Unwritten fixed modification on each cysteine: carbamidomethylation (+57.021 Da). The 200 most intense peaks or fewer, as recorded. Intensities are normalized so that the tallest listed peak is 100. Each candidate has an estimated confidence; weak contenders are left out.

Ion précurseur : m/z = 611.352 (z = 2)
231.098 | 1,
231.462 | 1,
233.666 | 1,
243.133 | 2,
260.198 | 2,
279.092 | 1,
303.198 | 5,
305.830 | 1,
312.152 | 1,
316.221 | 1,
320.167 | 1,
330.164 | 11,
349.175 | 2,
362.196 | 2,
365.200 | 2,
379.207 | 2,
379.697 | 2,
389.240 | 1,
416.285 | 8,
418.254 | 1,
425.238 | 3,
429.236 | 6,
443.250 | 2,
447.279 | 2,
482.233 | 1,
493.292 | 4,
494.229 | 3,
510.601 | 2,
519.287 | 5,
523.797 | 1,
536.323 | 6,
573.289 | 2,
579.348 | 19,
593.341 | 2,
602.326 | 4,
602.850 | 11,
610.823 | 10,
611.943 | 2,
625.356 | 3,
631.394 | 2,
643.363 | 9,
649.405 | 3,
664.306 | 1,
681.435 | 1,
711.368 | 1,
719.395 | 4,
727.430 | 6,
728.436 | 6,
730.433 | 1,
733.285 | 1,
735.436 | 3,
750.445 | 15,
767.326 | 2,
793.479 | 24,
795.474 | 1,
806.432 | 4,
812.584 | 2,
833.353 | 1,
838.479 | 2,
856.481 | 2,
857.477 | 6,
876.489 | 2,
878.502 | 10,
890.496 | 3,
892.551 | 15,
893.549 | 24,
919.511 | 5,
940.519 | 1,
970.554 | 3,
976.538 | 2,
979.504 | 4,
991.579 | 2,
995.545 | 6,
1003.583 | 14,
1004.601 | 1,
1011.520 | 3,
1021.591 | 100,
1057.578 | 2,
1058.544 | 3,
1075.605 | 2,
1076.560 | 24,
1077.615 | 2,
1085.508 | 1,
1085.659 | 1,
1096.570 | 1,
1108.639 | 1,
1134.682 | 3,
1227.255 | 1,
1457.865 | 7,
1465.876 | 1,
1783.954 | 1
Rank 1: SIEVK(+86.04)YIGVK (probable, 90%)
PTMs: hydroxyisobutyrylation on K5 | Elemental formula: C57H96N12O17 | Calculated mass: 1220.7016 Da | Protein match: Transmembrane protein 106B (Tmem106b, Q80X71) | Taxon: Mus musculus | Neutral mass: 1220.689 Da | Order not fixed by the main ion series: none
Fragment annotation:
303.198,y3
416.285,y4
579.348,y5
793.479,y6
892.551,y7
1021.591,y8
1134.682,y9
330.164,b3
429.236,b4
643.363,b5
806.432,b6
919.511,b7
976.538,b8
1075.605,b9
1003.583,y8-H2O
312.152,b3-H2O
625.356,b5-H2O
1057.578,b9-H2O
602.850,parent-NH3++
243.133,internal IE
425.238,internal EVK(+86.04)-H2O
443.250,internal EVK(+86.04)

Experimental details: The sample was taken from Mus musculus. Sample conditions: material: kidney. For digestion, trypsin was used. Instrument = timsTOF Pro. The software merged each recognised isotope cluster into one peak at charge 1.